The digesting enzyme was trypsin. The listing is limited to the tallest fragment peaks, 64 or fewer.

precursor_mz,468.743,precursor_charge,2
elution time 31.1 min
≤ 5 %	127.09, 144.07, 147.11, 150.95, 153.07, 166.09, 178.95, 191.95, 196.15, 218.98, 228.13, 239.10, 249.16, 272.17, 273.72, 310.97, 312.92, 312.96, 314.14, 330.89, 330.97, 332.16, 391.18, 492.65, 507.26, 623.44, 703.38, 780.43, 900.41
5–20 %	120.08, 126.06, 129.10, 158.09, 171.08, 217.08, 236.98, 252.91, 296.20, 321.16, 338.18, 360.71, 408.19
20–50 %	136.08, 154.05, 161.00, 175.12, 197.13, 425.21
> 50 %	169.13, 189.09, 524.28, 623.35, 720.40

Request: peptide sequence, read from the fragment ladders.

The precursor sits at m/z 468.743 with charge 2+, so the neutral mass is 935.471 Da.

We read the y series from the C-terminus, starting from water plus a proton (19.018):
y1 175.12: +156.10 = R
y2 338.18: +163.06 = Y
y3 425.21: +87.03 = S
y4 524.28: +99.07 = V
y5 623.35: +99.07 = V
y6 720.40: +97.05 = P
Intact peptide (MH+) less the final y ion: 216.08 = a mass that would fit C + L/I, or D + T, or E + S

b series (read from the N-terminus; start 1.007, a proton):
b2 217.08: +216.07 = a mass that would fit D + T, or E + S
b3 314.14: +97.06 = P

Putting the steps together: [216.07]PVVSYR. This is not a full sequence.

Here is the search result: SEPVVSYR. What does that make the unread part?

- SE: calculated 216.075, observed 216.07
The whole peptide comes to 935.471 Da, against 935.471 measured.

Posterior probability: 99%
Peak annotations:
136.08: Y immonium
158.09: y1-NH3
169.13: int(PV-CO)
175.12: y1
189.09: a2
197.13: int(PV)
217.08: b2
296.20: int(PVV)
314.14: b3
321.16: y2-NH3
338.18: y2
360.71: y6(2+)
408.19: y3-NH3
425.21: y3
507.26: y4-NH3
524.28: y4
623.35: y5
703.38: y6-NH3
720.40: y6